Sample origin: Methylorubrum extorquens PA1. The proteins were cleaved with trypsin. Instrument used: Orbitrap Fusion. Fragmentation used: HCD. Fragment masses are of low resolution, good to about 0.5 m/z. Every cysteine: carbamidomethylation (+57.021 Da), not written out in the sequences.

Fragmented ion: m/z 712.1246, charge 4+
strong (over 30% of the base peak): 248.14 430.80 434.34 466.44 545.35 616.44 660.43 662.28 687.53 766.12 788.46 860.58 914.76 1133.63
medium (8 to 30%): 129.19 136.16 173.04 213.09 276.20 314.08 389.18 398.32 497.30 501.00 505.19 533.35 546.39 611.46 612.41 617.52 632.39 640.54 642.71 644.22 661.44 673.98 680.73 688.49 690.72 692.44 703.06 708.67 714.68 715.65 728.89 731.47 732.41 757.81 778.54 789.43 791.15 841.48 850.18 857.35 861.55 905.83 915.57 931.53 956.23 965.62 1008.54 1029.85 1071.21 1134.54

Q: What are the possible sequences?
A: RGVIAYAEASDPAKTPAETETAAGVLTR
Confidence: 0.99

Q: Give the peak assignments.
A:
a1 129.19
immonium Y 136.16
y2 276.20
y3 389.18
a4 398.32
b8++ 430.80
b9++ 466.44
b5 497.30
y5 545.35
y5 13C 546.39
y6 616.44
y6 13C 617.52
a6 632.39
b6 660.43
b6 13C 661.44
y7 687.53
y7 13C 688.49
b7 731.47
b15++ 766.12
y8 788.46
y8 13C 789.43
b17++ 850.18
b8 860.58
b8 13C 861.55
y18++ or b18++ 914.76
b9 931.53
b19-H2O++ 956.23
b20++ 1029.85
b21-H2O++ 1071.21
b11 1133.63
b11 13C 1134.54

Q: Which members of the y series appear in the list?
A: y2, y3, y5, y6, y7 and y8.